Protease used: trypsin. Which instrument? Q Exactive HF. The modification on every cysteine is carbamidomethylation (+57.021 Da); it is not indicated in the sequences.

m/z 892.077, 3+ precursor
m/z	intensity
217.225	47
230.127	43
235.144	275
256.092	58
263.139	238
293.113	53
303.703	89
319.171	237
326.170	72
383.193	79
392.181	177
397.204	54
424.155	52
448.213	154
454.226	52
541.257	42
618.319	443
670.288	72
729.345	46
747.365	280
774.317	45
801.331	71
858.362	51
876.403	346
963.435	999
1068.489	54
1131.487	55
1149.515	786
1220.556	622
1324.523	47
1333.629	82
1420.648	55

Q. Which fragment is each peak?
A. 235.14 a2, 263.14 b2, 293.11 internal YE, 319.17 y3, 326.17 internal PLD, 383.19 internal GPLD, 392.18 b3, 397.20 internal PLDA, 424.16 internal YEM, 448.21 y4, 618.32 y6, 670.29 b5, 729.35 y7-H2O, 747.37 y7, 801.33 b6, 858.36 b7, 876.40 y8, 963.44 y9, 1068.49 b9, 1149.52 y10, 1220.56 y11, 1333.63 y12

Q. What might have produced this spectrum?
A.
1) VYEMFMGPLDASIAWSEEGLEGSR | almost certain

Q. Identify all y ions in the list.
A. y3, y4, y6, y7, y8, y9, y10, y11 and y12.

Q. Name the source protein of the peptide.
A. Leucine--tRNA ligase (leuS, Q8DS85), residues 635 to 658.

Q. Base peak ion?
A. You are looking at y9 at m/z 963.435, which corresponds to the last 9 residues (SEEGLEGSR), charge 1+.